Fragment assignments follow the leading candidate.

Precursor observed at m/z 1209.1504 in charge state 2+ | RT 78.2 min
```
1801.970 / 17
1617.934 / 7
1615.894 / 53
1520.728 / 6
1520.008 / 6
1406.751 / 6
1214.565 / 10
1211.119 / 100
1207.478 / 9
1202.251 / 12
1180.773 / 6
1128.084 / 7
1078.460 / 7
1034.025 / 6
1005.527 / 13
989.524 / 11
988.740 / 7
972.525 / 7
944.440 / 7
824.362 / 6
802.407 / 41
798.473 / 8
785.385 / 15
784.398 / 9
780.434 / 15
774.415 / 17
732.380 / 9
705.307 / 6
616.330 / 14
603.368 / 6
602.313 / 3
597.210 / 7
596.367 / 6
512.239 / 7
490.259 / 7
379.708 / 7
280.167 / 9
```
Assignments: 490.259 [y4], 616.330 [b6], 732.380 [y6], 774.415 [a7], 784.398 [b7-H2O], 785.385 [b7-NH3], 802.407 [b7], 1615.894 [y15], 1801.970 [y16]
Suggested sequence: INSSTLWPITGLTSLTELDLSR, probability 0.60; alternatively other, probability 0.40
Observed mass: 2416.286 Da

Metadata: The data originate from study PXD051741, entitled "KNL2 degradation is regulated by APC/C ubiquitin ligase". The biological source of the sample is Arabidopsis thaliana. Sample conditions: extract: IgG bead affinity purification, in-gel tryptic digest. Proteolytic enzyme: trypsin. Spectra were acquired on maXis.